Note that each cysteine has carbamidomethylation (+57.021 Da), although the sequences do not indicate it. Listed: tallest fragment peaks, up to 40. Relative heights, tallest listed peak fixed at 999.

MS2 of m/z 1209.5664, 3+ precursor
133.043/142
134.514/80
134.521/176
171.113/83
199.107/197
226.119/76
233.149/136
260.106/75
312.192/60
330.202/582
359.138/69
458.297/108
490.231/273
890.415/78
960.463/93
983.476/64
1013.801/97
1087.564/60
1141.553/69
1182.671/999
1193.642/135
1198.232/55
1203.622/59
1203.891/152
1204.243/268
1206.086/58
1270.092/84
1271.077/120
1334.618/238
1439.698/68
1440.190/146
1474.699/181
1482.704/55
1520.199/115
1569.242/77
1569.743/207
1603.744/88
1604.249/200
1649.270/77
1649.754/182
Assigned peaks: 233.149 y2, 330.202 y3, 490.231 y4, 226.119 b2, 1141.553 b19^2, 1270.092 b21^2, 1334.618 b22^2, 1439.698 b24^2, 1569.242 b26^2, 1649.270 b27^2, 312.192 y3-H2O, 1203.891 p-NH3^3, 359.138 internal CPT, 133.043 imm. C(cam), 1440.190 b24^2 iso1, 1569.743 b26^2 iso1
Proposed sequence: PQGPQQRPPLLQQCCNELHQEEPLCVCPTL (prob. 0.90)
Mods: only the fixed ones
Explained intensity: 40%
Cleavages seen: 8 of 29
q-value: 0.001
Observed mass: 3625.677 Da

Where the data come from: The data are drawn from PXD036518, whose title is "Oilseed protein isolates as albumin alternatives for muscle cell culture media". Sample conditions: organism: Brassica napus; material: rapeseed protein isolate; extract: alkaline extraction, acid precipitation, soluble at pH 7.2, ultrafiltration 3 kDa. Cleavage enzyme: trypsin. Instrument used: Orbitrap Exploris 480. Fragmentation used: HCD.